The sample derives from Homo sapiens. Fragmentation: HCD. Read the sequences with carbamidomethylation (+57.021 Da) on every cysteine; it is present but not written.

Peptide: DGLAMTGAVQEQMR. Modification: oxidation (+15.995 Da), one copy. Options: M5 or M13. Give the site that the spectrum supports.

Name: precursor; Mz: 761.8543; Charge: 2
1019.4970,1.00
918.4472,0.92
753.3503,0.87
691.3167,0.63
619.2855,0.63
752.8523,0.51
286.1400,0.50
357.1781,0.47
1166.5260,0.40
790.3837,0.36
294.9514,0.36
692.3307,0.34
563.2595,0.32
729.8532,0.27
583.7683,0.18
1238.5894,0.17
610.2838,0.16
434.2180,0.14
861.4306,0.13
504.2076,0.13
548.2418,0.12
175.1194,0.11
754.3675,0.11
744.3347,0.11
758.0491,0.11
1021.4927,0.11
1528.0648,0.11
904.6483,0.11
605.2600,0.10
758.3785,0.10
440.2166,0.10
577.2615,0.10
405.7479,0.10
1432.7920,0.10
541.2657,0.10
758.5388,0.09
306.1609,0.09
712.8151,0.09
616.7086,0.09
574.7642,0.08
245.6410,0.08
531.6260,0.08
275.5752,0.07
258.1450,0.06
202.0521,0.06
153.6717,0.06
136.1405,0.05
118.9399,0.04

Assigned site M5: DGLAM[Oxidation]TGAVQEQMR. y5 at 691.3167, y8 at 918.4472 and y9 at 1019.4970 can be explained by M5 but not by M13.

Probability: 99%
Labelled peaks: 1019.50 y9; 918.45 y8; 753.35 precursor-17^2; 691.32 y5; 619.29 y11^2; 752.85 precursor-18^2; 286.14 b3; 357.18 b4; 1166.53 y10; 790.38 y6; 563.26 y4; 729.85 precursor-64^2; 583.77 y10^2; 610.28 y11-18^2; 434.22 y3; 861.43 y7; 504.21 b5; 175.12 y1; 605.26 b6; 440.22 b5-64; 577.26 a6; 541.27 b6-64; 306.16 y2; 574.76 y10-18^2; 258.15 a3